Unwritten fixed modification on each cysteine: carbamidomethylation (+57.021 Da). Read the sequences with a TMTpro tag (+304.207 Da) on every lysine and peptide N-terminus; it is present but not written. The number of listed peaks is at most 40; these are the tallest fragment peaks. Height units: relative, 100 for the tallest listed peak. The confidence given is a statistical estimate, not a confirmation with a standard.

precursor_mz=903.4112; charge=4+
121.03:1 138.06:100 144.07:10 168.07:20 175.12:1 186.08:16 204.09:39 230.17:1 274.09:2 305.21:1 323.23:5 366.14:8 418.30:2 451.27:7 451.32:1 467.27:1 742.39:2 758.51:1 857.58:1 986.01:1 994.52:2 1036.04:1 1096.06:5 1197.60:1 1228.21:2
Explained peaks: 138.06 -> oxonium HexNAc fragment | 204.09 -> oxonium HexNAc | 168.07 -> oxonium HexNAc-2H2O | 186.08 -> oxonium HexNAc-H2O | 144.07 -> oxonium HexNAc fragment | 366.14 -> oxonium HexHexNAc | 451.27 -> y3 | 1096.06 -> Y1²⁺ | 418.30 -> b1 | 742.39 -> y5 | 994.52 -> Y0²⁺ | 305.21 -> whole tag | 1197.60 -> Y2²⁺ | 175.12 -> y1
Best match: LAN(HexNAc4Hex5)LTQGEDQYYLR (prob. 90%)
PTMs: an N-glycan of composition HexNAc4Hex5 on N3; Precursor error: +0.1 ppm; Backbone bonds with an ion: 4 of 13; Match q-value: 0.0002; Species: Homo sapiens; Residues the ladder does not order: A2-D9, Q10-Y11, Y12-L13

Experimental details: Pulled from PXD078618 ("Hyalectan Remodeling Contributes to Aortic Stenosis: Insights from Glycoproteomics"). Sample: Homo sapiens. Digest: trypsin. Fragmentation by HCD; spectra measured on Orbitrap Ascend.